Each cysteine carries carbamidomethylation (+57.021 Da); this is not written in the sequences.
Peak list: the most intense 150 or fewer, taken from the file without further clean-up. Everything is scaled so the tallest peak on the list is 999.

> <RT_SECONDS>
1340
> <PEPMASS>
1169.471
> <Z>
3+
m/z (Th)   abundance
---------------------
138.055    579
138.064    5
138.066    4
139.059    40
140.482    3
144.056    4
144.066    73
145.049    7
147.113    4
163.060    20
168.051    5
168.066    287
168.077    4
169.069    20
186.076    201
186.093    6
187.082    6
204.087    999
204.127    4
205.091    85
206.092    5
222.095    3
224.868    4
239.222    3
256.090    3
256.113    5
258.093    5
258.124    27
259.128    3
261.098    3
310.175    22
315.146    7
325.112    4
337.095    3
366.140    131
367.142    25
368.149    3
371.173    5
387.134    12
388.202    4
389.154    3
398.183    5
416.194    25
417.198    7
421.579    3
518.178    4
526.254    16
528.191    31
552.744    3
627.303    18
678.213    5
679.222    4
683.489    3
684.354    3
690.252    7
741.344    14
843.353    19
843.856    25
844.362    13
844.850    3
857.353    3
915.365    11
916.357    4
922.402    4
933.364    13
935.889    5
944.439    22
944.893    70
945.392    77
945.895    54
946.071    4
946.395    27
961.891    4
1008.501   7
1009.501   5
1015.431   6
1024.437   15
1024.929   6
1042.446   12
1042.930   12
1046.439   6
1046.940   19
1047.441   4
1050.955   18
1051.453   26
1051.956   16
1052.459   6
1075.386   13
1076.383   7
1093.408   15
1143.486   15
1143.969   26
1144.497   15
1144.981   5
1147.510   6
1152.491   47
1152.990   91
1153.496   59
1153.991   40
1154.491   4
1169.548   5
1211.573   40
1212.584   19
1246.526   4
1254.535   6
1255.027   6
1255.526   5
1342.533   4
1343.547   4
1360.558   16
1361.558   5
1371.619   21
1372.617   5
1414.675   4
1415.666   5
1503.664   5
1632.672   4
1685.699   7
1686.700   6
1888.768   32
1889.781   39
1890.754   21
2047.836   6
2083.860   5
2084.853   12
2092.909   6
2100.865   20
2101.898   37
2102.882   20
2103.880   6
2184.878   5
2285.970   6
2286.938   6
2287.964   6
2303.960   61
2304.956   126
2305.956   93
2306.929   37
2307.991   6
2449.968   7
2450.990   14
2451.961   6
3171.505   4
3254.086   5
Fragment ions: oxonium HexNAc fragment 138.055 | oxonium HexNAc fragment iso1 139.059 | oxonium HexNAc fragment 144.066 | oxonium HexNAc-2H2O 168.066 | oxonium HexNAc-2H2O iso1 169.069 | oxonium HexNAc-H2O 186.076 | oxonium HexNAc 204.087 | oxonium HexNAc iso1 205.091 | oxonium HexNAc iso2 206.092 | int PC 258.093 | b2 258.124 | b2 iso1 259.128 | y2 310.175 | oxonium HexHexNAc 366.140 | oxonium HexHexNAc iso1 367.142 | oxonium HexHexNAc iso2 368.149 | int PCE 387.134 | a4 388.202 | b4 416.194 | b4 iso1 417.198 | int PCEM 518.178 | y4 526.254 | oxonium Hex2HexNAc 528.191 | y5 627.303 | y6 741.344 | y14²⁺ 843.353 | y14²⁺ iso1 843.856 | y14²⁺ iso2 844.362 | b8-H2O 915.365 | b8 933.364 | Y0²⁺ 1050.955 | Y0²⁺ iso1 1051.453 | Y0²⁺ iso2 1051.956 | Y0²⁺ iso3 1052.459 | b9-H2O 1075.386 | b9-H2O iso1 1076.383 | b9 1093.408 | Y1²⁺ 1152.491 | Y1²⁺ iso1 1152.990 | Y1²⁺ iso2 1153.496 | Y1²⁺ iso3 1153.991 | b12 1360.558 | b12 iso1 1361.558 | Y0 2100.865 | Y1 2303.960 | Y1 iso1 2304.956 | Y1 iso2 2305.956
Best hit: AWGTPCEMCPAVNTSEYK with an N-glycan of about 1404 Da, composition not settled, taking the precursor as the M+2 isotope peak
P(correct): 90%
Other contenders: none

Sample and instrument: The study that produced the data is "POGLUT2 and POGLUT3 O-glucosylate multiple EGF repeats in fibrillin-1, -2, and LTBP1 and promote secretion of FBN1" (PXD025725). Sample: Homo sapiens. Recorded for this sample: strain: HEK293T; material: recombinant protein purified from conditioned medium; genotype: wild type; protein: FBN1 C-terminal fragment. Cleaved with trypsin. Recorded with HCD fragmentation (instrument: Q Exactive).